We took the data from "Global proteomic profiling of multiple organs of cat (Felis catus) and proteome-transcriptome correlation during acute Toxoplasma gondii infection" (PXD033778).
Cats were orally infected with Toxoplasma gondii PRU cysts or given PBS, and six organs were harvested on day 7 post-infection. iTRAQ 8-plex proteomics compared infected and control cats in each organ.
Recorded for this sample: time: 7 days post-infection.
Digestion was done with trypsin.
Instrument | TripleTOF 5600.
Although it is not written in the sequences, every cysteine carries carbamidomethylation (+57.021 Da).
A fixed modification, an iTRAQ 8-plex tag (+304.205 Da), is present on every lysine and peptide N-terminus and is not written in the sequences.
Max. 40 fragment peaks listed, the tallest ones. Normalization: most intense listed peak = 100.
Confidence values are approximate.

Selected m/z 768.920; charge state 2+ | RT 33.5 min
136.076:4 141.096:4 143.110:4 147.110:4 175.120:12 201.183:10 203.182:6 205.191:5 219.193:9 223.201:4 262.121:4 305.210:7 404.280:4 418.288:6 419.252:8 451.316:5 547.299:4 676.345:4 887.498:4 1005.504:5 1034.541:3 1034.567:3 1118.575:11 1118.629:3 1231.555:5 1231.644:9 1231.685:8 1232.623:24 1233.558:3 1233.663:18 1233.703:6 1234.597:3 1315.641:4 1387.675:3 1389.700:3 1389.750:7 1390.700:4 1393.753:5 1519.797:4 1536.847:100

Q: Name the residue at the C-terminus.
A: R, arginine.

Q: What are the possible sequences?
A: NLSLEELQMR (secure, 99%)

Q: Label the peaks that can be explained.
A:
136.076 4 n/a
141.096 4 n/a
143.110 4 n/a
147.110 4 n/a
175.120 12 y1
201.183 10 n/a
203.182 6 n/a
205.191 5 n/a
219.193 9 n/a
223.201 4 n/a
262.121 4 n/a
305.210 7 n/a
404.280 4 n/a
418.288 6 n/a
419.252 8 b1
451.316 5 n/a
547.299 4 y4
676.345 4 y5
887.498 4 n/a
1005.504 5 y8
1034.541 3 n/a
1034.567 3 n/a
1118.575 11 y9
1118.629 3 n/a
1231.555 5 n/a
1231.644 9 n/a
1231.685 8 b8
1232.623 24 n/a
1233.558 3 n/a
1233.663 18 n/a
1233.703 6 n/a
1234.597 3 n/a
1315.641 4 n/a
1387.675 3 n/a
1389.700 3 n/a
1389.750 7 n/a
1390.700 4 n/a
1393.753 5 n/a
1519.797 4 n/a
1536.847 100 n/a

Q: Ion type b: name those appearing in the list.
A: b1 and b8.

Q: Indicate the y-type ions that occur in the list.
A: y1, y4, y5, y8 and y9.